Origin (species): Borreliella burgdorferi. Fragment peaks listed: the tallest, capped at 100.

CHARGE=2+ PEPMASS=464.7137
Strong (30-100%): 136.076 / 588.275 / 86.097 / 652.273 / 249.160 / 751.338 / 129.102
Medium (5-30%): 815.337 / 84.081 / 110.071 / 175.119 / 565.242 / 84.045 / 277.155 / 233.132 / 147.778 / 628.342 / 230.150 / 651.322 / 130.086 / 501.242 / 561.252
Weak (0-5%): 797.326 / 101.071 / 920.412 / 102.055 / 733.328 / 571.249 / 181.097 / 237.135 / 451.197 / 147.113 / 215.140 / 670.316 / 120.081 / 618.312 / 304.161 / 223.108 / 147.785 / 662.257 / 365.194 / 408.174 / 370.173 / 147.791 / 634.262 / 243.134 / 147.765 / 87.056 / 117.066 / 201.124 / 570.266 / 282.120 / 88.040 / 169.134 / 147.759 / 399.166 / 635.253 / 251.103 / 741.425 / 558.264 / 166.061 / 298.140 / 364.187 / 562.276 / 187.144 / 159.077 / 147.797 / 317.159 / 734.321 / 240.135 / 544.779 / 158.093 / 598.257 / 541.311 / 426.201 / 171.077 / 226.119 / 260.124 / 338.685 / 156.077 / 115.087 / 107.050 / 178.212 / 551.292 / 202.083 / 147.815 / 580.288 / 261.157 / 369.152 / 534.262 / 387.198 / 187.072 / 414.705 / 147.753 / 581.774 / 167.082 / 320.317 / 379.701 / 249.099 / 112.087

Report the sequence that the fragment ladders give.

The precursor has m/z 464.7137 and charge 2+, which gives a neutral mass of 927.413 Da.

y ions: C-terminus first, starting mass water plus a proton (19.018):
y1 175.119: +156.101 = R
y2 304.161: +129.042 = E
y3 451.197: +147.036 = M(+15.99)
y4 565.242: +114.045 = N
y5 652.273: +87.031 = S
y6 815.337: +163.064 = Y
From the final y ion to the full peptide (MH+): 113.08 = L/I

b series | from N-terminus | start H+ (1.007):
b2 277.155: +276.148 = maybe L/I + Y; order not shown
b3 364.187: +87.032 = S

Match = LYSNM(ox)ER, mass (calc.) = 927.412 Da. The masses do not tell L from I, so that choice is not read from the ladders.

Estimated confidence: high, 99%
Ion assignments:
m/z 84.045: immonium E-H2O
m/z 86.097: immonium L/I
m/z 87.056: immonium N
m/z 102.055: immonium E
m/z 112.087: immonium R-NH3
m/z 136.076: immonium Y
m/z 158.093: y1-NH3
m/z 175.119: y1
m/z 202.083: SN internal
m/z 223.108: YS-CO internal
m/z 249.160: a2
m/z 251.103: YS internal
m/z 277.155: b2
m/z 304.161: y2
m/z 364.187: b3
m/z 387.198: y3-CH4SO
m/z 399.166: y6-H2O++
m/z 408.174: y6++
m/z 451.197: y3
m/z 501.242: y4-CH4SO
m/z 565.242: y4
m/z 588.275: y5-CH4SO
m/z 634.262: y5-H2O
m/z 652.273: y5
m/z 751.338: y6-CH4SO
m/z 797.326: y6-H2O
m/z 815.337: y6